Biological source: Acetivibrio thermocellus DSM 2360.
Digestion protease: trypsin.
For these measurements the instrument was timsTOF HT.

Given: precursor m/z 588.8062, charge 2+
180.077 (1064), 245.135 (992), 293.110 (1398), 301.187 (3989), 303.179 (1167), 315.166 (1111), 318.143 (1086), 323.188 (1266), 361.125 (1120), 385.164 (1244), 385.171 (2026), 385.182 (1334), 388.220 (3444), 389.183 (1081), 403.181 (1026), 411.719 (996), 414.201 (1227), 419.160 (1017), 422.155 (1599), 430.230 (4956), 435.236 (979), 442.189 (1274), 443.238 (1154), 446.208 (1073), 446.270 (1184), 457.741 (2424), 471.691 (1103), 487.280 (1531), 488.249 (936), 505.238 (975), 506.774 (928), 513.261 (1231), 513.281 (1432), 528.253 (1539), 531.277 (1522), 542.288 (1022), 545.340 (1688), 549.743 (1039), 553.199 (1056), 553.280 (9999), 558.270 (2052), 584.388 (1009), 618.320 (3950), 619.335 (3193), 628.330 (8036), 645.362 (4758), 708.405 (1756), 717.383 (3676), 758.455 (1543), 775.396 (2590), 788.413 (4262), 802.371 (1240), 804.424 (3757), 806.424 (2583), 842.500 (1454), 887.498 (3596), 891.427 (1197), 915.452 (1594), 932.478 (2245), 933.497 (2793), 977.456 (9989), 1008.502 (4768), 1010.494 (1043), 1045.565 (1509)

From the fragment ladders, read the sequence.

Precursor: m/z 588.8062; charge: 2+; neutral mass: 1175.598 Da.

y series, reading in from the C-terminus, initial value water plus a proton (19.018):
y(n) 301.187: +282.169 = an unread stretch
y(n) 388.220: +87.033 = S
y(n) 487.280: +99.060 = V
y(n) 618.320: +131.040 = M
y(n) 717.383: +99.063 = V
y(n) 804.424: +87.041 = S
y(n) 932.478: +128.054 = Q
y(n) 1045.565: +113.087 = L/I
MH+ minus the last y ion: 131.04 = M

Result: MLQSVMVS<gap 282.169>, incomplete where a mass is shown. Each L may be isoleucine.

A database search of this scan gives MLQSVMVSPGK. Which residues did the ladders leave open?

282.169 Da is PGK, whose residues add up to 282.169.
The peptide's calculated mass is 1175.604 Da.

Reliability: 0.99
Annotated peaks:
b2: 245.135
y3: 301.187
internal QSV: 315.166
y4: 388.220
internal QSVM: 446.208
y9-18^2+: 457.741
y5: 487.280
y6: 618.320
y7: 717.383
y8: 804.424
y9-17: 915.452
y9: 932.478
y10: 1045.565